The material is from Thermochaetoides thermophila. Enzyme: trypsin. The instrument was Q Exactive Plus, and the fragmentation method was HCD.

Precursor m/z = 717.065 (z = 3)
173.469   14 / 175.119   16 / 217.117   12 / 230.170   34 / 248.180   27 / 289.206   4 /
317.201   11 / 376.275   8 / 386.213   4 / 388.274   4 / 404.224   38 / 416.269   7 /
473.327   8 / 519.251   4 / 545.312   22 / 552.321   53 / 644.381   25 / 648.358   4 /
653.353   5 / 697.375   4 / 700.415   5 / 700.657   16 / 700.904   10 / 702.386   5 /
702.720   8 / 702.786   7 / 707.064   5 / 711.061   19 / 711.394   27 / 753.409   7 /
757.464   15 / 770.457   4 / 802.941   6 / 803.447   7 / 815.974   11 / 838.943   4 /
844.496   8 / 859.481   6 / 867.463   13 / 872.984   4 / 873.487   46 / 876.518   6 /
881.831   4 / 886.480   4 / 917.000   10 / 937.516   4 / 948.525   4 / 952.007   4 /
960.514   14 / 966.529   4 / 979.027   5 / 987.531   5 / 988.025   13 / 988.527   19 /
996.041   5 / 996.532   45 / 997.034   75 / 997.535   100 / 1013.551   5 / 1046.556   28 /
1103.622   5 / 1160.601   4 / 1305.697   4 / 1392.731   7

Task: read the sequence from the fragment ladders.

Converting the precursor at m/z 717.065 (3+) to neutral mass gives 2148.173 Da.

In the y series, reading runs from the C-terminus and begins at water plus a proton (19.018):
y1 175.119: +156.101 = R
y3 404.224: +229.105 = a gap (could be Q + T, in either order)
y4 519.251: +115.027 = D
y? 1305.697: +786.446 = residues not identified by this step
y? 1392.731: +87.034 = S
Last y ion to MH+: 756.45 = residues not identified by this step

b ladder, starting at 1.007 for a proton, read from the N-terminus:
b1 317.201: +316.194 = S with the terminal +229.16
b2 416.269: +99.068 = V
b3 545.312: +129.043 = E
b4 644.381: +99.069 = V
b5 757.464: +113.083 = L/I
b6 844.496: +87.032 = S
b8 1046.556: +202.060 = a gap (could be A + M, or D + S, in either order)
b9 1160.601: +114.045 = N

From b 1160.601, y 519.251 and the neutral mass: 470.34 = a gap (could be K(+229.16) + L/I, in either order)

What the steps support is (+229.16)-SVEVLS<gap 202.060>N<gap 470.34>D<gap 229.105>R; they leave the rest open. Leu and Ile weigh the same, so both are written L.

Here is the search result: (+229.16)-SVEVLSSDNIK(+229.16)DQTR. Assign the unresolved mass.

202.060 Da is SD, whose residues add up to 202.059.
470.34 Da is IK(+229.16), whose residues add up to 470.342.
229.105 Da is QT, whose residues add up to 229.106.
Total: 2148.179 Da calculated, 2148.173 Da from the precursor.

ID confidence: 99%
Matched peaks: 552.321: y7^2+, 873.487: b12^2+, 404.224: y3, 230.170: intact tag, 1046.556: b8, 711.394: prec-NH3^3+, 644.381: b4, 545.312: b3, 711.061: prec-H2O^3+, 175.119: y1, 757.464: b5, 867.463: y13^2+, 815.974: b11^2+, 317.201: b1, 917.000: y14^2+, 844.496: b6, 803.447: y12^2+ iso1, 1392.731: y10, 753.409: y11^2+, 416.269: b2, 802.941: y12^2+, 859.481: y5-NH3, 653.353: y9^2+, 979.027: b14-H2O^2+, 700.415: internal DNIK(+229.16), 1160.601: b9, 937.516: b13^2+, 519.251: y4, 386.213: y3-H2O, 289.206: a1, 388.274: a2, 1305.697: y9